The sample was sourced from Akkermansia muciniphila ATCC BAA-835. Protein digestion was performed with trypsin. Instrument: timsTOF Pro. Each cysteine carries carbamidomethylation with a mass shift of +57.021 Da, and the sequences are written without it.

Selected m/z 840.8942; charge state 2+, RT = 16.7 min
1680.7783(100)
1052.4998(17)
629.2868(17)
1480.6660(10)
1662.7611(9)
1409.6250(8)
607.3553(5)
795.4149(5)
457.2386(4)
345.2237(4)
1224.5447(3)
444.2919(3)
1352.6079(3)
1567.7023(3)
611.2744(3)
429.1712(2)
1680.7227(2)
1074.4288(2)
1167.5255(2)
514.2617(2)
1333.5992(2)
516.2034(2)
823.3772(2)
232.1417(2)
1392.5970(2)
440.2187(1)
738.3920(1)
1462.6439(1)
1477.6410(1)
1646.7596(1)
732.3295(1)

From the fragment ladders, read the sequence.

Taking the precursor at m/z 840.8942 with its charge of 2+, we get a neutral mass of 1679.774 Da.

The y-ion series, read from the C-terminus, with a start of 19.018 (water plus a proton):
y2 232.1417: +213.1239 = possibly G + R, or N + V
y3 345.2237: +113.0820 = L/I
y4 444.2919: +99.0682 = V
y5 607.3553: +163.0634 = Y
y6 738.3920: +131.0367 = M
y7 795.4149: +57.0229 = G
y9 1052.4998: +257.0849 = possibly C(+57.02) + P, or E + Q
y10 1167.5255: +115.0257 = D
y11 1224.5447: +57.0192 = G
y12 1352.6079: +128.0632 = Q
y13 1409.6250: +57.0171 = G
y14 1480.6660: +71.0410 = A
y15 1567.7023: +87.0363 = S
From the last y ion to the intact peptide (MH+): 113.08 = L/I

We read the b series from the N-terminus, starting from a proton (1.007):
b(n) 457.2386: +456.2313 = an unassigned stretch
b(n) 514.2617: +57.0231 = G
b(n) 629.2868: +115.0251 = D
b(n) 1074.4288: +445.1420 = an unassigned stretch

Combined: LSAGQGD[gap 257.0849]GMYVL[gap 213.1239]. These steps give only the mass of each gap. L is written for L/I.

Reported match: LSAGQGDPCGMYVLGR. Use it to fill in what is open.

Gap 257.0849 -> PC(cam) (257.083)
Gap 213.1239 -> GR (213.123)
The whole peptide comes to 1679.776 Da, against 1679.774 measured.

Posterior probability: 99%
Peak labels: y2 = 232.1417; y3 = 345.2237; b5-NH3 = 440.2187; y4 = 444.2919; b5 = 457.2386; b6 = 514.2617; y5 = 607.3553; b7-H2O = 611.2744; b7 = 629.2868; y14-NH3++ = 732.3295; y6 = 738.3920; y7 = 795.4149; y9 = 1052.4998; b11 = 1074.4288; y10 = 1167.5255; y11 = 1224.5447; y12 = 1352.6079; y13-NH3 = 1392.5970; y13 = 1409.6250; y14-H2O = 1462.6439; y14 = 1480.6660; y15 = 1567.7023; precursor = 1680.7783